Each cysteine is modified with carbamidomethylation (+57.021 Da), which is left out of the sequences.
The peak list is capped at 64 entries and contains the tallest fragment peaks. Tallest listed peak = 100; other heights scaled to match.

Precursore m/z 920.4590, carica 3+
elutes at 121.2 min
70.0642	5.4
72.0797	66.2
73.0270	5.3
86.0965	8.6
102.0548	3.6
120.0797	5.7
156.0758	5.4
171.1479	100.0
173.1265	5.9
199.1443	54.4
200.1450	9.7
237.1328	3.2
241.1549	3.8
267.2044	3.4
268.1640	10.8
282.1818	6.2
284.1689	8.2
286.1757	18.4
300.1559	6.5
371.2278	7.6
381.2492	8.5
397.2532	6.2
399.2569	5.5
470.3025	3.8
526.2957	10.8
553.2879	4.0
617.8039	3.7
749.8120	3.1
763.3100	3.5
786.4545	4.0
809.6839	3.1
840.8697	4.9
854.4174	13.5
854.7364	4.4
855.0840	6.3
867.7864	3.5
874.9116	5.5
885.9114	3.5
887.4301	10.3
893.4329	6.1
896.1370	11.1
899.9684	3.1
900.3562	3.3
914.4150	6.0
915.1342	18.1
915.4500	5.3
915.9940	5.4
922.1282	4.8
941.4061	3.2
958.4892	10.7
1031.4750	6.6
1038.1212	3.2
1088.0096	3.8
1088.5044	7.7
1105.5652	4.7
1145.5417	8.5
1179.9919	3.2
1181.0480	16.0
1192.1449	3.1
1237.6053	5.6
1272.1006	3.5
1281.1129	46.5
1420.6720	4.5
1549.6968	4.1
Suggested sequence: VVSLADIFEHVEGEEFGDFIELHK
How sure: confident, 99%
Modified residues: none
Precursor error: +2.2 ppm
Intensity explained: 76%
Backbone bonds with an ion: 17 of 23
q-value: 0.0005
From protein: Uncharacterized protein (HFX_2807, I3R8C0)
Position in protein: 57-80
Organism: Haloferax mediterranei
Measured neutral mass: 2758.355 Da
Order taken from the database: F8-E9, H10-V11, G13-E14, G17-D18, F19-I20, H23-K24
Annotation:
70.0642	5.4 "?"
72.0797	66.2 "imm(V)"
73.0270	5.3 "?"
86.0965	8.6 "imm(L/I)"
102.0548	3.6 "imm(E)"
120.0797	5.7 "imm(F)"
156.0758	5.4 "?"
171.1479	100.0 "a2"
173.1265	5.9 "?"
199.1443	54.4 "b2"
200.1450	9.7 "b2 isotope"
237.1328	3.2 "internal-HV"
241.1549	3.8 "?"
267.2044	3.4 "?"
268.1640	10.8 "b3-18"
282.1818	6.2 "?"
284.1689	8.2 "y2"
286.1757	18.4 "b3"
300.1559	6.5 "internal-LAD"
371.2278	7.6 "internal-VSLA"
381.2492	8.5 "b4-18"
397.2532	6.2 "y3"
399.2569	5.5 "b4"
470.3025	3.8 "b5"
526.2957	10.8 "y4"
553.2879	4.0 "y9^2"
617.8039	3.7 "y10^2"
749.8120	3.1 "?"
763.3100	3.5 "?"
786.4545	4.0 "y6"
809.6839	3.1 "?"
840.8697	4.9 "?"
854.4174	13.5 "?"
854.7364	4.4 "?"
855.0840	6.3 "?"
867.7864	3.5 "?"
874.9116	5.5 "?"
885.9114	3.5 "?"
887.4301	10.3 "y23^3"
893.4329	6.1 "y15^2"
896.1370	11.1 "?"
899.9684	3.1 "?"
900.3562	3.3 "?"
914.4150	6.0 "?"
915.1342	18.1 "?"
915.4500	5.3 "?"
915.9940	5.4 "?"
922.1282	4.8 "?"
941.4061	3.2 "?"
958.4892	10.7 "y8"
1031.4750	6.6 "y17^2"
1038.1212	3.2 "?"
1088.0096	3.8 "y18^2"
1088.5044	7.7 "y18^2 isotope"
1105.5652	4.7 "y9"
1145.5417	8.5 "y19^2"
1179.9919	3.2 "?"
1181.0480	16.0 "y20^2"
1192.1449	3.1 "?"
1237.6053	5.6 "y21^2"
1272.1006	3.5 "y22-18^2"
1281.1129	46.5 "y22^2"
1420.6720	4.5 "y12"
1549.6968	4.1 "y13"

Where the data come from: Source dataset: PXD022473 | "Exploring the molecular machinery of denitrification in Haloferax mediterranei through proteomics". Sample source (organism): Haloferax mediterranei ATCC 33500. Sample conditions: strain: R-4 (ATCC 33500); material: membrane fraction (detergent micelles); genotype: wild type; treatment: anaerobic with 50 mM nitrate (denitrifying); time: 6 days anaerobic incubation; medium: 20% salt water with 0.5% yeast extract; extract: Triton X-100 solubilised membrane proteins; method: reversed-phase peptide LC, positive ESI QTOF, Auto MS/MS. Cleavage enzyme: trypsin. Peptides were fragmented with CID.